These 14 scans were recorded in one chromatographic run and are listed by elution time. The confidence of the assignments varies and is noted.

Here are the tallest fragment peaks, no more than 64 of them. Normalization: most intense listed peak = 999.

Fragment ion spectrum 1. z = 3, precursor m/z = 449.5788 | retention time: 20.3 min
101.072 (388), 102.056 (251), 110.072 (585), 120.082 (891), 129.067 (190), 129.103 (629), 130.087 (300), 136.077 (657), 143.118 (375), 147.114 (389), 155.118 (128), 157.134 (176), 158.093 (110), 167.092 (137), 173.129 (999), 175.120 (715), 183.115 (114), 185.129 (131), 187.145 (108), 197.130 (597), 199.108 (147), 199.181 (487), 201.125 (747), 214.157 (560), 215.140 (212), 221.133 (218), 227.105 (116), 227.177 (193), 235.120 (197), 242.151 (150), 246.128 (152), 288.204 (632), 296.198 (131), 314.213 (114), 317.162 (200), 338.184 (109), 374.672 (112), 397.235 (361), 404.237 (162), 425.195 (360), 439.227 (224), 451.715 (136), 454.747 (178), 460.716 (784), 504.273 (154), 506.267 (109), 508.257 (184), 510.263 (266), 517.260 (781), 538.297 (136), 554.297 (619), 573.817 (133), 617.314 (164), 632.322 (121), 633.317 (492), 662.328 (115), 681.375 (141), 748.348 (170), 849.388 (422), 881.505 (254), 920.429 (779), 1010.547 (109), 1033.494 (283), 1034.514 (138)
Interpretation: TVLSGSIMQGTPR
Reliability: good
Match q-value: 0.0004; Precursor neutral mass: 1345.715 Da
Fragment ions: 175.120 is y1+ | 1033.494 is y10+ | 517.260 is y10++ | 201.125 is b2+ | 314.213 is b3+ | 158.093 is y1-NH3+ | 508.257 is y10-H2O++ | 183.115 is b2-H2O+ | 296.198 is b3-H2O+ | 173.129 is a2+ | 101.072 is imm Q

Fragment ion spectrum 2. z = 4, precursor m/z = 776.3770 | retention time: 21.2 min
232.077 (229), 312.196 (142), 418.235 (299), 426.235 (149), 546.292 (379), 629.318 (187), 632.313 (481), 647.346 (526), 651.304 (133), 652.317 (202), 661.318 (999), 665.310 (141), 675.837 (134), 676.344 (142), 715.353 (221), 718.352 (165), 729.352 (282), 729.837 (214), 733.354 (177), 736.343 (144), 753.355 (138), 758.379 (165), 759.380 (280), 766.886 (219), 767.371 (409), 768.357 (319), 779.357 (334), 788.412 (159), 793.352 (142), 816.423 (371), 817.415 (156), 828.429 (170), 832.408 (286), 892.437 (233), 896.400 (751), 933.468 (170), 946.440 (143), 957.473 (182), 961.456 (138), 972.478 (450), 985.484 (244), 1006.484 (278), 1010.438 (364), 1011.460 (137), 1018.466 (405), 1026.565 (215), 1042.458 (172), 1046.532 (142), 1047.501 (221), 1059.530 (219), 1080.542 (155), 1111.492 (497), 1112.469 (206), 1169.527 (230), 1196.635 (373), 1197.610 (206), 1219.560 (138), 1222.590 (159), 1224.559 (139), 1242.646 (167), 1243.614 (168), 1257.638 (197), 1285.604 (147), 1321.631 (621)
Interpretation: GAPPPGEPGLSHSGSEQPEQTGLLM(ox)GGASGGAR
Reliability: tentative
Precursor neutral mass: 3101.479 Da
Fragment ions: 632.313 is y8+ | 779.357 is y9+ | 892.437 is y10+ | 759.380 is y16++ | 729.352 is b16++ | 715.353 is y9-CH4SO+ | 961.456 is b20-H2O++

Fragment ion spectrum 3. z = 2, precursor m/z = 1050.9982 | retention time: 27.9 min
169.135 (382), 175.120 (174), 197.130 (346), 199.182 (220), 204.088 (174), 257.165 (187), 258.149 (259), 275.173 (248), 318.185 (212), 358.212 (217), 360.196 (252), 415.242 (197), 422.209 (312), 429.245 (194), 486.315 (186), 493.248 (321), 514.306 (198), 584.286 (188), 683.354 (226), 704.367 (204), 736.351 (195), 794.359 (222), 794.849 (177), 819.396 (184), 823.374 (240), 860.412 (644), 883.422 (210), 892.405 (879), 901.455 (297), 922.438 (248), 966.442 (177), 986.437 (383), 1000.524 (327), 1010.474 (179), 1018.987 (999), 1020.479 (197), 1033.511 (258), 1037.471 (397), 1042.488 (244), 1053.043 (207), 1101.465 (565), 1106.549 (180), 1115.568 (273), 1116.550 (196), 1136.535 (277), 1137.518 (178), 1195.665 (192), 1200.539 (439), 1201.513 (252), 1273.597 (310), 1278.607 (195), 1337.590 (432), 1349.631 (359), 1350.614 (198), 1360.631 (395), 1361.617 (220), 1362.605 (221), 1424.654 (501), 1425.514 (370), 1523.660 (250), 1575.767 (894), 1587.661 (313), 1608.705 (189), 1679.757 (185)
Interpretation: LGFPVYSHVDYSNEAM(ox)QK
Reliability: firm
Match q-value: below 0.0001; Precursor neutral mass: 2099.982 Da
Fragment ions: 275.173 is y2+ | 422.209 is y3+ | 493.248 is y4+ | 823.374 is y7+ | 986.437 is y8+ | 1101.465 is y9+ | 1200.539 is y10+ | 1337.590 is y11+ | 1587.661 is y13+ | 794.359 is y13++ | 892.405 is y15++ | 318.185 is b3+ | 415.242 is b4+ | 514.306 is b5+ | 901.455 is b8+ | 1000.524 is b9+ | 1115.568 is b10+ | 1278.607 is b11+ | 1608.705 is b14+ | 1679.757 is b15+ | 257.165 is y2-H2O+ | 258.149 is y2-NH3+ | 358.212 is y3-CH4SO+ | 922.438 is y8-CH4SO+ | 1136.535 is y10-CH4SO+ | 1273.597 is y11-CH4SO+ | 1360.631 is y12-CH4SO+ | 860.412 is y15-CH4SO++ | 486.315 is a5+ | 1042.488 is p-NH3++ | 360.196 is int(PVY) | 584.286 is int(PVYSH) | 683.354 is int(PVYSHV)

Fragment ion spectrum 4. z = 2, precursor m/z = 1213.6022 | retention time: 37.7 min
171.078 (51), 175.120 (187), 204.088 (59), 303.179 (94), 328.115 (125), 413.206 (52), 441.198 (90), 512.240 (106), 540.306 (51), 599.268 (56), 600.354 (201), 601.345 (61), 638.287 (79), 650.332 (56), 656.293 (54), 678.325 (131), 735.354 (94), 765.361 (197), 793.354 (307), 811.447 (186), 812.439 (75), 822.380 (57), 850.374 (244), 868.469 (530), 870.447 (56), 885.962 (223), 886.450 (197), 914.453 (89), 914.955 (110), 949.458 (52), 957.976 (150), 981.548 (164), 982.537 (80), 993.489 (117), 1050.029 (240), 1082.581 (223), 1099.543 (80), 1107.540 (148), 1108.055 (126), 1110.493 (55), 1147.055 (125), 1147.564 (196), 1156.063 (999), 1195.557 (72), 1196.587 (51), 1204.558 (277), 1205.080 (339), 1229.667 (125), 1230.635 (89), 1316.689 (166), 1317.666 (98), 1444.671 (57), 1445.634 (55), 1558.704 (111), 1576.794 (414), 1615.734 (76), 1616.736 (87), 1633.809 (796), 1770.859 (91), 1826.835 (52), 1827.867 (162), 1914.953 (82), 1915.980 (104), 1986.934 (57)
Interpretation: DPDLASGHGPYSFTLGPNPTVQR
Reliability: firm
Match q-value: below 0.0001; Precursor neutral mass: 2425.190 Da
Fragment ions: 175.120 is y1+ | 303.179 is y2+ | 600.354 is y5+ | 811.447 is y7+ | 868.469 is y8+ | 981.548 is y9+ | 1082.581 is y10+ | 1229.667 is y11+ | 1316.689 is y12+ | 1576.794 is y14+ | 1633.809 is y15+ | 1770.859 is y16+ | 885.962 is y16++ | 914.453 is y17++ | 1914.953 is y18+ | 957.976 is y18++ | 993.489 is y19++ | 1050.029 is y20++ | 1107.540 is y21++ | 1156.063 is y22++ | 328.115 is b3+ | 441.198 is b4+ | 512.240 is b5+ | 599.268 is b6+ | 656.293 is b7+ | 793.354 is b8+ | 850.374 is b9+ | 1110.493 is b11+ | 1445.634 is b14+ | 1558.704 is b15+ | 1615.734 is b16+ | 1826.835 is b18+ | 650.332 is y12-NH3++ | 949.458 is y18-NH3++ | 1147.055 is y22-H2O++ | 1147.564 is y22-NH3++ | 638.287 is b7-H2O+ | 413.206 is a4+ | 822.380 is a9+ | 1205.080 is p-NH3++ | 914.955 is y17++ M+1 | 1616.736 is b16+ M+1

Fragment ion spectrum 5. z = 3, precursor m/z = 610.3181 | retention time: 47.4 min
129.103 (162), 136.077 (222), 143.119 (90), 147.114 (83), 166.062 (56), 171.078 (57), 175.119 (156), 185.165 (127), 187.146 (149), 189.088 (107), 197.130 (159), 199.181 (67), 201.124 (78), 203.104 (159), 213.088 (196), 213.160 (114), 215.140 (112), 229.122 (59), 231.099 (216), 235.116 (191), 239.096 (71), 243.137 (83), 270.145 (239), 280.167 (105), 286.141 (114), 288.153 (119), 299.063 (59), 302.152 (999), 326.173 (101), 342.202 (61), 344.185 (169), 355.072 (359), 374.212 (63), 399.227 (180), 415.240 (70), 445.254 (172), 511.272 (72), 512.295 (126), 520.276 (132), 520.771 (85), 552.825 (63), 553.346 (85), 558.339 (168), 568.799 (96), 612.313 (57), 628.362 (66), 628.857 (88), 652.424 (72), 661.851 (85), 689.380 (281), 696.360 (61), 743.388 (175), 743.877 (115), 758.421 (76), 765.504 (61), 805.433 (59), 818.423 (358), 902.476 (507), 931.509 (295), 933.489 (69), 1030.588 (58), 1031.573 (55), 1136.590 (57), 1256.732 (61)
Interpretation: (ac)-STLYVSPHPDAFPSLR
Reliability: firm
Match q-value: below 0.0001; Precursor neutral mass: 1827.932 Da
Fragment ions: 175.119 is y1+ | 805.433 is y7+ | 902.476 is y8+ | 520.276 is y9++ | 1136.590 is y10+ | 568.799 is y10++ | 612.313 is y11++ | 661.851 is y12++ | 743.388 is y13++ | 231.099 is b2+ | 344.185 is b3+ | 511.272 is y9-H2O++ | 213.088 is b2-H2O+ | 326.173 is b3-H2O+ | 203.104 is a2+ | 136.077 is imm Y

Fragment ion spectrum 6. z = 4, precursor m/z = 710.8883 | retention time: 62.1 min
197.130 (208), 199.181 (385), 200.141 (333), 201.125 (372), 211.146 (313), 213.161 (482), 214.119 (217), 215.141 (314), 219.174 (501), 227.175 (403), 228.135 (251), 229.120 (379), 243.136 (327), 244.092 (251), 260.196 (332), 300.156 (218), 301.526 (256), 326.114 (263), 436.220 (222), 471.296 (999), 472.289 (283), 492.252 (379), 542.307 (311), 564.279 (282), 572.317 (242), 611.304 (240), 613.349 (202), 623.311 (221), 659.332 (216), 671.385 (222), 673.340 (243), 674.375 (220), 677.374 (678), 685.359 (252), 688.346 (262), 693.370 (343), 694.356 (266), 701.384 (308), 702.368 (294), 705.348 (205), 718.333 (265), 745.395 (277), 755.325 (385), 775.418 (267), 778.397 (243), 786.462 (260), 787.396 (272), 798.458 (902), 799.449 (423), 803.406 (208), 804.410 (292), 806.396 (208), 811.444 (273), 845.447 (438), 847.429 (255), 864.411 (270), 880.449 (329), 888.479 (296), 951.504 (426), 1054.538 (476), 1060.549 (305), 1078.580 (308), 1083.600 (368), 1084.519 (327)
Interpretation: IVAAGC(cam)IPLTLGGDHTITYPILQAM(ox)AK
Reliability: tentative
Precursor neutral mass: 2839.524 Da
Fragment ions: 436.220 is y4+ | 564.279 is y5+ | 677.374 is y6+ | 1078.580 is y20++ | 213.161 is b2+ | 685.359 is b7+ | 845.447 is b17++ | 200.141 is y2-H2O+ | 201.125 is y2-NH3+ | 674.375 is y12-H2O++

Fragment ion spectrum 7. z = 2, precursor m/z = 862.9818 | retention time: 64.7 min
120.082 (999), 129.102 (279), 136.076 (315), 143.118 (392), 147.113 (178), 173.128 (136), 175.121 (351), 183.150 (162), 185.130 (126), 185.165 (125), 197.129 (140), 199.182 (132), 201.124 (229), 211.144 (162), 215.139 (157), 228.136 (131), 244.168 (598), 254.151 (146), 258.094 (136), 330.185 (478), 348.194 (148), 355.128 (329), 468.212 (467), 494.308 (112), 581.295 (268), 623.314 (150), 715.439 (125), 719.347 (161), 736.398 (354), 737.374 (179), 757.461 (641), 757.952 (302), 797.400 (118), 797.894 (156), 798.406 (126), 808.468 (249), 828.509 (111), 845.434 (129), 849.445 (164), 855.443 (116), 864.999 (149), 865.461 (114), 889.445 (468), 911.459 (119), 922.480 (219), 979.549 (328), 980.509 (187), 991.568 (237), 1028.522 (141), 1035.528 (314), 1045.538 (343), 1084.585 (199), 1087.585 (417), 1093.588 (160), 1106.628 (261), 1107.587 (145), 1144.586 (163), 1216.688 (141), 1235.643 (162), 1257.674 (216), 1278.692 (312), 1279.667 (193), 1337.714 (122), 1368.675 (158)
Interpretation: LSFVGELGWELHIPK
Reliability: firm
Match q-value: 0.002; Precursor neutral mass: 1723.949 Da
Fragment ions: 147.113 is y1+ | 244.168 is y2+ | 494.308 is y4+ | 979.549 is y8+ | 1278.692 is y11+ | 201.124 is b2+ | 348.194 is b3+ | 1368.675 is b12+ | 129.102 is y1-H2O+ | 330.185 is b3-H2O+ | 173.128 is a2+ | 120.082 is imm F

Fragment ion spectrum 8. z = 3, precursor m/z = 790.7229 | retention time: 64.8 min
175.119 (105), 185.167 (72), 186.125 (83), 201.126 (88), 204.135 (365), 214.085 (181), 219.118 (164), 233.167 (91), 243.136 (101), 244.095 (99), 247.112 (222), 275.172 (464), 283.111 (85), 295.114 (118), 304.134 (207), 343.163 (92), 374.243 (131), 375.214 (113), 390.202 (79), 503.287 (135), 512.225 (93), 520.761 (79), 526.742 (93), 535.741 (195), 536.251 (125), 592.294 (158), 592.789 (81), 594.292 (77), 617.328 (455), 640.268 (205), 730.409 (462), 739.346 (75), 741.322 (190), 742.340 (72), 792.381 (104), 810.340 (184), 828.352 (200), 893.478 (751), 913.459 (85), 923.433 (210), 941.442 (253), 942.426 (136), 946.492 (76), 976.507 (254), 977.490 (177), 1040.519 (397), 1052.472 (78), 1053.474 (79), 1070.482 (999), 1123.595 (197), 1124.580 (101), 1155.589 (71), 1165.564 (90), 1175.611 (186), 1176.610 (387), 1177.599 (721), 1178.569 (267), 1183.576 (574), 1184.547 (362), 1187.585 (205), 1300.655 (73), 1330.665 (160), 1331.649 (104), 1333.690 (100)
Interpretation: DGTTHQTSLELFM(ox)YLNEVAGK
Reliability: firm
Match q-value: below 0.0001; Precursor neutral mass: 2369.147 Da
Fragment ions: 204.135 is y2+ | 275.172 is y3+ | 374.243 is y4+ | 503.287 is y5+ | 617.328 is y6+ | 730.409 is y7+ | 893.478 is y8+ | 1040.519 is y9+ | 520.761 is y9++ | 1187.585 is y10+ | 594.292 is y10++ | 1300.655 is y11+ | 640.268 is b6+ | 741.322 is b7+ | 828.352 is b8+ | 941.442 is b9+ | 1070.482 is b10+ | 535.741 is b10++ | 1183.576 is b11+ | 592.294 is b11++ | 739.346 is b13++ | 186.125 is y2-H2O+ | 243.136 is y5-H2O++ | 810.340 is b8-H2O+ | 923.433 is b9-H2O+ | 1052.472 is b10-H2O+ | 1053.474 is b10-NH3+ | 526.742 is b10-H2O++ | 1165.564 is b11-H2O+ | 201.126 is int(SL) | 244.095 is int(NE) | 295.114 is int(FM(ox)) | 343.163 is int(NEV) | 390.202 is int(ELF)

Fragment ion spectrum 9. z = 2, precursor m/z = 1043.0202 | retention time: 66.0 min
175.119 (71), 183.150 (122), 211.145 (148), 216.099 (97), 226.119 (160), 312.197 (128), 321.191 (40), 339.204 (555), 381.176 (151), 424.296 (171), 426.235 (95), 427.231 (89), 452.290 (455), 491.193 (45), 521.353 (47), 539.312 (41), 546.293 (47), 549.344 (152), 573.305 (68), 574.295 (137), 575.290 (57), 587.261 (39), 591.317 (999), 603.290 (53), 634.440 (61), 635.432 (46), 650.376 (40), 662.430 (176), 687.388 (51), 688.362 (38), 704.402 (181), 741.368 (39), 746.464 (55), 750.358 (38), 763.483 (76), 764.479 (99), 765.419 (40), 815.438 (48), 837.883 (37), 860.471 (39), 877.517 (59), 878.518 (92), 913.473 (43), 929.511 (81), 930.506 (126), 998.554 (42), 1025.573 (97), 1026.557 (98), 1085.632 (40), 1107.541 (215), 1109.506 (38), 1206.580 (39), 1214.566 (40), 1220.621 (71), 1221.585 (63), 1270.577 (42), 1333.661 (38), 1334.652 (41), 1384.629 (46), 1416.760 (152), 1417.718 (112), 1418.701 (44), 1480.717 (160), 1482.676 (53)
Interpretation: GLGEFTPLYPM(ox)LFGGGQER
Reliability: good
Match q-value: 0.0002; Precursor neutral mass: 2084.026 Da
Fragment ions: 175.119 is y1+ | 603.290 is y6+ | 750.358 is y7+ | 1107.541 is y10+ | 1270.577 is y11+ | 1480.717 is y13+ | 815.438 is b8+

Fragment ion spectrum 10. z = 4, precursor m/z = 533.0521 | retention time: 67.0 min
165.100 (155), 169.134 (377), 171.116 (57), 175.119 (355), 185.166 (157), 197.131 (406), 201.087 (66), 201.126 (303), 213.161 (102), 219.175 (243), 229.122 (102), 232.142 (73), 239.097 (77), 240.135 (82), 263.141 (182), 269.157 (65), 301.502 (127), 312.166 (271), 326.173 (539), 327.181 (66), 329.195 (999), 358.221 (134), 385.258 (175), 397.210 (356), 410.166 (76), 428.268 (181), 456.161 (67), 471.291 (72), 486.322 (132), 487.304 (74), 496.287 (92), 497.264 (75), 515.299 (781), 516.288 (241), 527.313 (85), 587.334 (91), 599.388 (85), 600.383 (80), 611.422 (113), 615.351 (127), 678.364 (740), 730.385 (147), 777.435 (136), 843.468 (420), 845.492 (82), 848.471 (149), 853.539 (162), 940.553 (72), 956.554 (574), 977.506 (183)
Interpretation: DLEKPFLLPVEAVYSVPGR
Reliability: firm
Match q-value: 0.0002; Precursor neutral mass: 2128.179 Da
Fragment ions: 175.119 is y1+ | 232.142 is y2+ | 329.195 is y3+ | 165.100 is y3++ | 428.268 is y4+ | 515.299 is y5+ | 678.364 is y6+ | 777.435 is y7+ | 848.471 is y8+ | 977.506 is y9+ | 587.334 is y11++ | 229.122 is b2+ | 730.385 is b6+ | 843.468 is b7+ | 956.554 is b8+ | 527.313 is b9++ | 312.166 is y3-NH3+ | 201.126 is a2+ | 169.134 is int(PV-CO) | 171.116 is int(AV) | 197.131 is int(PV) | 201.087 is int(EA) | 263.141 is int(VY) | 326.173 is int(PVE) | 397.210 is int(PVEA)

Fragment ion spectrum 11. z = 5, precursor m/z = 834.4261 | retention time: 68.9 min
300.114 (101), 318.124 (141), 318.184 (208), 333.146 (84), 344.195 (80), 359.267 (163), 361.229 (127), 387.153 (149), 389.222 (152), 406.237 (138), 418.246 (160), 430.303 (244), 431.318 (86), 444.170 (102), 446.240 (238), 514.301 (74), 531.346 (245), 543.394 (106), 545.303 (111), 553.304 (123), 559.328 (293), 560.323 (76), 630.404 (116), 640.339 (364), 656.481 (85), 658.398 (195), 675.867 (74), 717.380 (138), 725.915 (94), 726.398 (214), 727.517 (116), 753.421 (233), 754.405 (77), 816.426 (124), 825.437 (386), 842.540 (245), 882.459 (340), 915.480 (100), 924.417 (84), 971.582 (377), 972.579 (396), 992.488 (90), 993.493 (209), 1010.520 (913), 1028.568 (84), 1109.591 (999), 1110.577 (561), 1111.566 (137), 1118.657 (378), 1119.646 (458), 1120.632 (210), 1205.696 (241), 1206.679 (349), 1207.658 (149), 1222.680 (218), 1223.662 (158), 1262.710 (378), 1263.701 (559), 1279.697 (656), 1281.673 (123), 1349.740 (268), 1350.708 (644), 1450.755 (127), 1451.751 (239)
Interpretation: AALPSHVVTM(ox)LDNFPTNLHPMSQLSAAVTALNSESNFAR
Reliability: speculative
Also possible: AALPSHVVTMLDNFPTNLHPM(ox)SQLSAAVTALNSESNFAR - speculative; PPLGDRPSTPGTKPNIC(cam)DGNFNTVALFRGEM(ox)FVFKDR at M+1 - speculative
Precursor neutral mass: 4167.094 Da
Fragment ions, taking the likeliest candidate: 924.417 is y8+ | 1450.755 is y14+
Likely interfering peptide: LGFAGLVQEISFGTTK [z=2] - 318.184 is b3+ | 446.240 is b5+ | 882.459 is y8+ | 1010.520 is y9+ | 1109.591 is y10+ | 1279.697 is y12+

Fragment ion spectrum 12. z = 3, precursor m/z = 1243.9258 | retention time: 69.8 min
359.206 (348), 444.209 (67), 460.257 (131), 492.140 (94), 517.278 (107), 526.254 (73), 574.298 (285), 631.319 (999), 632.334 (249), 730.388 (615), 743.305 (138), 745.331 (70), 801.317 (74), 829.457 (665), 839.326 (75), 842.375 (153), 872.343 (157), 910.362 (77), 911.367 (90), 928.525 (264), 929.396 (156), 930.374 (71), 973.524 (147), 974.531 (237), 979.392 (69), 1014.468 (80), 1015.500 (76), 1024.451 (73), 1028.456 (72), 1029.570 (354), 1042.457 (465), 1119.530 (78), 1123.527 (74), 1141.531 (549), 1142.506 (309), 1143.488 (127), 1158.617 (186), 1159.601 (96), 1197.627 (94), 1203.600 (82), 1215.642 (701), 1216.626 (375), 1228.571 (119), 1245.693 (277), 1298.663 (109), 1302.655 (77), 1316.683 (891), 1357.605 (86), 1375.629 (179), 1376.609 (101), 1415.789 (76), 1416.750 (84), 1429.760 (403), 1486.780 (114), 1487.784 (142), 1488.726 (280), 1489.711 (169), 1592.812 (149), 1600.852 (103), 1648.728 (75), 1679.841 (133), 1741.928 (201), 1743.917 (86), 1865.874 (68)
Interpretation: LGEPEDC(cam)AGIVSFLC(cam)SEDASYITGETVVVGGGTPSR
Reliability: firm
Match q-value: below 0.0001; Precursor neutral mass: 3728.756 Da
Fragment ions: 359.206 is y3+ | 460.257 is y4+ | 517.278 is y5+ | 574.298 is y6+ | 631.319 is y7+ | 730.388 is y8+ | 829.457 is y9+ | 928.525 is y10+ | 1029.570 is y11+ | 1158.617 is y12+ | 1215.642 is y13+ | 1316.683 is y14+ | 1429.760 is y15+ | 1592.812 is y16+ | 1679.841 is y17+ | 526.254 is b5+ | 801.317 is b7+ | 872.343 is b8+ | 1042.457 is b10+ | 1141.531 is b11+ | 1228.571 is b12+ | 1375.629 is b13+ | 1488.726 is b14+ | 1648.728 is b15+ | 1197.627 is y13-H2O+ | 1298.663 is y14-H2O+ | 911.367 is b9-H2O+ | 1024.451 is b10-H2O+ | 1123.527 is b11-H2O+ | 1357.605 is b13-H2O+ | 1014.468 is a10+ | 492.140 is int(C(cam)SED)

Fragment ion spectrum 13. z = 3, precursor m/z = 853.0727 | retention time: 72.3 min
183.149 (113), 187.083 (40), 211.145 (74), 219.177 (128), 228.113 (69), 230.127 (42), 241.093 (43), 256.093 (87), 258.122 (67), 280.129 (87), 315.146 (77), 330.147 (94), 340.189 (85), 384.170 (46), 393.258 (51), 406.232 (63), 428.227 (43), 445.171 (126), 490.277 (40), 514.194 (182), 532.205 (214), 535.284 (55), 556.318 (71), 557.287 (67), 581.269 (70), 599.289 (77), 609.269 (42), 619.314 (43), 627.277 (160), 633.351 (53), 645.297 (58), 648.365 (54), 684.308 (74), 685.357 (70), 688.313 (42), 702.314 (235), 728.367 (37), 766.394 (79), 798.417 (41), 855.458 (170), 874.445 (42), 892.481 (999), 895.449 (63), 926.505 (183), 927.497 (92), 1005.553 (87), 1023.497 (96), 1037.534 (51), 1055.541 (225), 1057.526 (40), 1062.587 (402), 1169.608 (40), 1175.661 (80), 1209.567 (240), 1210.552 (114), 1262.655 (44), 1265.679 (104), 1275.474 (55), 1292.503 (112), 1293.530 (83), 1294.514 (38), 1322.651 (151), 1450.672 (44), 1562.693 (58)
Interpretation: AWGLEMNC(cam)DTNPLEAGLEYFVK
Reliability: firm
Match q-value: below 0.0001; Precursor neutral mass: 2556.196 Da
Fragment ions: 556.318 is y4+ | 685.357 is y5+ | 855.458 is y7+ | 926.505 is y8+ | 1055.541 is y9+ | 1265.679 is y11+ | 633.351 is y11++ | 798.417 is y14++ | 258.122 is b2+ | 315.146 is b3+ | 428.227 is b4+ | 688.313 is b6+ | 1292.503 is b11+ | 1037.534 is y9-H2O+ | 1275.474 is b11-NH3+ | 230.127 is a2+ | 340.189 is int(PLE)

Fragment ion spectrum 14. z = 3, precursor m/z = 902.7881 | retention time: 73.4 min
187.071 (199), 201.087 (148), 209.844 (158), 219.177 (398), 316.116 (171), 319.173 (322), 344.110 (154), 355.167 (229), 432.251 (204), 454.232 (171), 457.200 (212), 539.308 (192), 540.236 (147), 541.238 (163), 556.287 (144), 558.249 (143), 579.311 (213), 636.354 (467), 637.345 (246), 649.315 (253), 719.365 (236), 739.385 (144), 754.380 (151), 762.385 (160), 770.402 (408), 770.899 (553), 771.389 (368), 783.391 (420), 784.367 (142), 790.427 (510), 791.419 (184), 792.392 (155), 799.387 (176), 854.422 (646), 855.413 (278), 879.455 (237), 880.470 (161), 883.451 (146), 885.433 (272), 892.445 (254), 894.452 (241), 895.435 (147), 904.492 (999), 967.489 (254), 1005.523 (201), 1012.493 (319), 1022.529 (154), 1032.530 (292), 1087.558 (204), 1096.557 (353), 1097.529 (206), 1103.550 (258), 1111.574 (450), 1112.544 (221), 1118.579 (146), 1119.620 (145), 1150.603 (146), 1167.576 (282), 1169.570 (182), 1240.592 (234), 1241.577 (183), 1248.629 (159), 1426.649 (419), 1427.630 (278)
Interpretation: APGTVLSQEEVEGELAELAM(ox)GFLGSR
Reliability: firm
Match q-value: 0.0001; Precursor neutral mass: 2705.342 Da
Fragment ions: 319.173 is y3+ | 432.251 is y4+ | 636.354 is y6+ | 783.391 is y7+ | 854.422 is y8+ | 967.489 is y9+ | 1096.557 is y10+ | 1167.576 is y11+ | 883.451 is b9+ | 1012.493 is b10+ | 1111.574 is b11+ | 1240.592 is b12+ | 1426.649 is b14+ | 316.116 is int(EGE)

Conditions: organism=Homo sapiens. FFPE sections deparaffinized (xylene, ethanol series), lysed/reduced/alkylated at 99°C, trypsin digested, C18 desalted; EASY-nLC 1200 C18 75 min gradient on Q Exactive HF-X, DDA, HCD. Sample details: material: kidney biopsy, formalin-fixed paraffin-embedded; clinical group: focal segmental glomerulosclerosis (children). Proteins were subjected to digestion with trypsin. Fragment ions were generated by HCD.